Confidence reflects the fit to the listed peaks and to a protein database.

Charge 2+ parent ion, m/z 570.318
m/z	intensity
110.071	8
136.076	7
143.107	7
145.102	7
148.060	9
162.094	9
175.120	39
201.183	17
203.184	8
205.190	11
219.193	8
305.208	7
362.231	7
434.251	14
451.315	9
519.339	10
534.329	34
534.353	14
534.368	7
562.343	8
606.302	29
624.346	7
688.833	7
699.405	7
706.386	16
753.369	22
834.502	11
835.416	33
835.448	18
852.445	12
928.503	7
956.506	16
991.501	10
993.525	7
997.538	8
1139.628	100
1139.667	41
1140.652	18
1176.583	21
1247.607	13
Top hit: [iTRAQ8plex]-EGDFVLR 95%
Formula: C44[13C]7H82N13[15N]O15
From protein: Calpain-1 catalytic subunit (IARS1, A0ABI7ZY33)
Protein positions: 594-600
Species: Felis catus
Residues whose order the peaks leave open: G2-D3
Peak labels: y1 at 175.120; b1 at 434.251; b3 at 606.302; y6 at 706.386; b4 at 753.369; b5 at 852.445; precursor at 1139.628

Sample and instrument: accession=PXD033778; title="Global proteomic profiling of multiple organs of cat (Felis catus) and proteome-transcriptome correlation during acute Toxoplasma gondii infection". Origin (species): Felis catus. Recorded for this sample: time: 7 days post-infection. Digestion was done with trypsin. The experiment used TripleTOF 5600 as its mass spectrometer.